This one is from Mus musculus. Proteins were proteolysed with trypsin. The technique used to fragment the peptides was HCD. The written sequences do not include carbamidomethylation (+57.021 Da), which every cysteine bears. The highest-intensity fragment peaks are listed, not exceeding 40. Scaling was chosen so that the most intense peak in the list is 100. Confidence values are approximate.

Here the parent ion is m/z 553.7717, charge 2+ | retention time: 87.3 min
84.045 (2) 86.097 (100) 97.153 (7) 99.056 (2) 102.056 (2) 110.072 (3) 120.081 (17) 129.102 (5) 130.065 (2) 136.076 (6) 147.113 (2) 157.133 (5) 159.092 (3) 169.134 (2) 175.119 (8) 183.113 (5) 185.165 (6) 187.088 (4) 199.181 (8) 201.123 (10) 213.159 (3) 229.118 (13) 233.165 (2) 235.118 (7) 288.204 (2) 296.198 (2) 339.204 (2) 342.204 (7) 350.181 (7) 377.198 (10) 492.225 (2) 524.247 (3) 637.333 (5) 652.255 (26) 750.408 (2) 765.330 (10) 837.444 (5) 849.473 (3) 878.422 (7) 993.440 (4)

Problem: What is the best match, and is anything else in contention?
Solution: LDLICDAMR
Reliability: firm, 99%
Lower-ranked matches: none

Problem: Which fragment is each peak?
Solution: 86.097: Imm-L/I | 175.119: y1 | 201.123: a2 | 229.118: b2 | 342.204: b3 | 377.198: y3 | 492.225: y4 | 652.255: y5 | 765.330: y6 | 878.422: y7 | 993.440: y8
Likely interfering peptide: VGISLLSSPHP, 2+, precursor 553.81. Ions: 350.181: y3 | 524.247: y5 | 637.333: y6 | 837.444: y8